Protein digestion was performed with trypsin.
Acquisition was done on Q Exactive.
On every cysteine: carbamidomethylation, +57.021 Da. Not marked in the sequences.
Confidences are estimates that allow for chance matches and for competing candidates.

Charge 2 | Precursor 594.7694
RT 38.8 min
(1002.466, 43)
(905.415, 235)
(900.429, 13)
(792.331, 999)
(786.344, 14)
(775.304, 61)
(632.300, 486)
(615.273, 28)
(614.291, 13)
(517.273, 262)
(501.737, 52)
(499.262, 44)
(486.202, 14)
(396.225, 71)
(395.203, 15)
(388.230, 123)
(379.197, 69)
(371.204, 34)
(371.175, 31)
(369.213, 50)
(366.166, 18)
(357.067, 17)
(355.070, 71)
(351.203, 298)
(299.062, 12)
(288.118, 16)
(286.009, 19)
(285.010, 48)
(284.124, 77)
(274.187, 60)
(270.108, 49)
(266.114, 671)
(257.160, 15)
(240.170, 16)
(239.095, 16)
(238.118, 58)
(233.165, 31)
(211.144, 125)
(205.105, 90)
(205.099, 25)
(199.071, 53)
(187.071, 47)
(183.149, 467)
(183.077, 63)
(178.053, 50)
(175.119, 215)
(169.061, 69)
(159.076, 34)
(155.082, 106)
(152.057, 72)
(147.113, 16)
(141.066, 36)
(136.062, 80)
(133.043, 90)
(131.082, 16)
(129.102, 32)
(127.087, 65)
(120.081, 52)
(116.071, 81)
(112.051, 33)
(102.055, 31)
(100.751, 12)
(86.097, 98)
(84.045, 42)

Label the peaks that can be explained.
175.119: y_1 +R
274.187: y_2 +V
388.230: y_3 +N
517.273: y_4 +E
632.300: y_5 +D
792.331: y_6 +C
905.415: y_7 +L
1002.466: y_8 +P
501.737: y_8^2
187.071: b_2 +EG
284.124: b_3 +P
257.160: y_2-17
371.204: y_3-17
499.262: y_4-18
614.291: y_5-18
615.273: y_5-17
775.304: y_6-17
169.061: b_2-18
266.114: b_3-18
379.197: b_4-18
102.055: a_1
159.076: a_2
127.087: int(GP-28)
155.082: int(GP)
183.149: int(PL-28)
211.144: int(PL)
371.175: int(PLC)
486.202: int(PLCD)
84.045: imm(E-18)
86.097: imm(L/I)
133.043: imm(C(cam))

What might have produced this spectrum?
EGPLCDENVR
Probability correct: 99%

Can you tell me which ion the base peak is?
The peak at m/z 792.331 is assigned to y_6, which represents the last 6 residues (CDENVR), charge 1+.

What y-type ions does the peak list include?
y1, y2, y3, y4, y5, y6, y7 and y8.

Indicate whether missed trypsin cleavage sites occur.
No missed sites.

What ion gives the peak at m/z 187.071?
m/z 187.071 is b_2: the first 2 residues (EG), charge 1+.